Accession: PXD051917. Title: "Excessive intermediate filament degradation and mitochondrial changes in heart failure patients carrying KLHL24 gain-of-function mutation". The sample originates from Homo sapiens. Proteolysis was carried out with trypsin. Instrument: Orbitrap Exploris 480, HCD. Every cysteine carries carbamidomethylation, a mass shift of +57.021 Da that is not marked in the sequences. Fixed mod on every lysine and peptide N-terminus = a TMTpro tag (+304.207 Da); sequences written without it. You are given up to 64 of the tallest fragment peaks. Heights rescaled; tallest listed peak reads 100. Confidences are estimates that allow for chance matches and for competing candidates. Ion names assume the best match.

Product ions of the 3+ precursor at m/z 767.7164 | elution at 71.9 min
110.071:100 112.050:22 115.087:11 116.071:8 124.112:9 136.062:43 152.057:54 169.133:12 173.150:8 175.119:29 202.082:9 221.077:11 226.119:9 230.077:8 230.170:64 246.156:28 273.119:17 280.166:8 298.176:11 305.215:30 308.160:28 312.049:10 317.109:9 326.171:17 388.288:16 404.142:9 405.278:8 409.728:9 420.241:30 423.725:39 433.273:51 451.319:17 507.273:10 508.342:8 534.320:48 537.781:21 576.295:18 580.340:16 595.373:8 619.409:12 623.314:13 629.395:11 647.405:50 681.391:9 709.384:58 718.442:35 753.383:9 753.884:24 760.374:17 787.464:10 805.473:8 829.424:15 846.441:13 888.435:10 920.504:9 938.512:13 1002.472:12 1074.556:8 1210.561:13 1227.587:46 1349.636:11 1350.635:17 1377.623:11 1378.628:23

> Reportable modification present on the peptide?
None.

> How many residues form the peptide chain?
A total of 16 residues.

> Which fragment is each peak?
175.119 y1 +R, 246.156 y2 +A, 623.314 y5 +TFE, 760.374 y6 +H, 888.435 y7 +Q, 1002.472 y8 +N, 1227.587 y10 +PQ, 433.273 b1 +Q, 580.340 b2 +F, 709.384 b3 +E, 846.441 b4 +H, 423.725 b4++, 1074.556 b6 +LD, 537.781 b6++, 1210.561 y10-NH3, 405.278 a1, 681.391 a3, 326.171 LDP internal, 110.071 imm. H, 305.215 cleaved tag

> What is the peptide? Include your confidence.
QFEHLDPQNQHTFEAR
Confidence in the match: 0.99

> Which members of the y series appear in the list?
y1, y2, y5, y6, y7, y8 and y10.

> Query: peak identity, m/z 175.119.
The ion y1 accounts for m/z 175.119: the last residue (R), charge 1+.